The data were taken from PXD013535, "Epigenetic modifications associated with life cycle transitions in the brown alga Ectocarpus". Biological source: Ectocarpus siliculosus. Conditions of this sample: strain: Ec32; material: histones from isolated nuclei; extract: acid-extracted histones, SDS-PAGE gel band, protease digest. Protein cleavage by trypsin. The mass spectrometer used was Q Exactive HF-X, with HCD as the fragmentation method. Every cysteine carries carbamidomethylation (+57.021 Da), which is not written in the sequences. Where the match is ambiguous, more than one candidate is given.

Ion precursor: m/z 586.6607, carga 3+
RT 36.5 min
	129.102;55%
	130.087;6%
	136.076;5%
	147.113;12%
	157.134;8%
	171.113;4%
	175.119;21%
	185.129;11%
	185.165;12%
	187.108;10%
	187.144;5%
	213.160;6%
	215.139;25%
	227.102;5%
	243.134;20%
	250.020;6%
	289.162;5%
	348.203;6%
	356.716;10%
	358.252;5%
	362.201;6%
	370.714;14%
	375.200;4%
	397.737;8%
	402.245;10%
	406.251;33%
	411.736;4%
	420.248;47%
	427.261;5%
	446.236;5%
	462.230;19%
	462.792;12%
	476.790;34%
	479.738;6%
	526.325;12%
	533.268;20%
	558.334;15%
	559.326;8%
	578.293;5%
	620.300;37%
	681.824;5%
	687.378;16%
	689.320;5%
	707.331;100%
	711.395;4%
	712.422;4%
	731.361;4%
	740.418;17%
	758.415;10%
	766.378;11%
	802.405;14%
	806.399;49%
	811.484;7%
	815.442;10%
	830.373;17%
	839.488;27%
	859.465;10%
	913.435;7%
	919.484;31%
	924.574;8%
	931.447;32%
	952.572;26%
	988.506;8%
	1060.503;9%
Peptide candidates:
1) KPRPNFVLVSSASAER (confident, 99%)
Modifications: none
Chemical formula: C77H128N24O23
Calculated monoisotopic mass: 1756.9584 Da
Precursor error: +1.1 ppm
From protein: NADH:ubiquinone oxidoreductase complex I (Esi_0013_0187, D8LEE1)
Protein positions: 411-426
Order taken from the database: P2-F6, A14-E15
Explained peaks: y1 (175.119) | int. VL-CO (185.165) | int. VS (187.108) | int. VL (213.160) | b6-NH3++ (362.201) | b6++ (370.714) | y3 (375.200) | b7-NH3++ (411.736) | b7++ (420.248) | y4 (462.230) | b8++ (476.790) | b9++ (526.325) | y5 (533.268) | y6 (620.300) | y7-H2O (689.320) | y7 (707.331) | int. PRPNFV (711.395) | a6 (712.422) | b6 (740.418) | y8 (806.399) | y15++ (815.442) | b7 (839.488) | y9 (919.484) | a8 (924.574) | b8 (952.572)
Probably co-isolated: LEEDEGVINR/2 at m/z 587.29, with b2 (243.134) | y2 (289.162) | y3 (402.245) | y5 (558.334) | y6 (687.378) | y7 (802.405) | y8 (931.447)